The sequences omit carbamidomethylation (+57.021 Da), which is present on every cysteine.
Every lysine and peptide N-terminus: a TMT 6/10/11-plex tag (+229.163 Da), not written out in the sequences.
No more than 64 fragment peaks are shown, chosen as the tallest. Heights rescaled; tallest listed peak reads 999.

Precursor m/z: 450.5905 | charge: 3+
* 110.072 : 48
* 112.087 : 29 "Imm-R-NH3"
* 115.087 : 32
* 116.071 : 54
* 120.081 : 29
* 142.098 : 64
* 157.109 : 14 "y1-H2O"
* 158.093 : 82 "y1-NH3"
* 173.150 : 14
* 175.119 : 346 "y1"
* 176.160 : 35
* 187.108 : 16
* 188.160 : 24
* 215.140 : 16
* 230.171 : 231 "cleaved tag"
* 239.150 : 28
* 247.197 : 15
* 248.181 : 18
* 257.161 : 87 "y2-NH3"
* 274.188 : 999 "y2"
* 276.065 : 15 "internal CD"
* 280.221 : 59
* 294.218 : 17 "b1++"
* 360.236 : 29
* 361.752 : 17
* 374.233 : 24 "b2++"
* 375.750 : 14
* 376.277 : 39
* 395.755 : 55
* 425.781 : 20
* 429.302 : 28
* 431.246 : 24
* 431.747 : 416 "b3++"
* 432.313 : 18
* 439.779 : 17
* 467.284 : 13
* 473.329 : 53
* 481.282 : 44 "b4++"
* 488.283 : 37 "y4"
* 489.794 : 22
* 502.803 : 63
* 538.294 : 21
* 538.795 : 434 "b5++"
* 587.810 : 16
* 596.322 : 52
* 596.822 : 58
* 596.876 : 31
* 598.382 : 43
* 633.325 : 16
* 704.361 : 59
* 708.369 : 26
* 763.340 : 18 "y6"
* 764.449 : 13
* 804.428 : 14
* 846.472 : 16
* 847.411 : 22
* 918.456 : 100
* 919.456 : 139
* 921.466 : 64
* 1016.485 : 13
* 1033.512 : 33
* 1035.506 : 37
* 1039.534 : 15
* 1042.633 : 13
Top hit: KCDVDVR
ID confidence: 99%
Modified residues: only the fixed ones; Formula: C51[13C]8H102N14[15N]2O17S; Matched intensity: 63%; Cleavages seen: 6 of 6; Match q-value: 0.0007; Protein: Actin (ACT1, P60010); Organism: Saccharomyces cerevisiae; Residues the ladder does not order: none

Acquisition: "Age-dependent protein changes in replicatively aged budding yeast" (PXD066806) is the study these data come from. organism=Saccharomyces cerevisiae. Nuclei isolated with a kit, bead-beaten in urea buffer, reduced, alkylated, methanol/chloroform precipitated, trypsin digested, C18 desalted, TMT labelled and pooled; nano C18 LC, 2 h gradient, Q Exactive HF-X, HCD MS2. Experimental condition: strain: BY4743 (diploid); material: isolated nuclei. Digested with trypsin.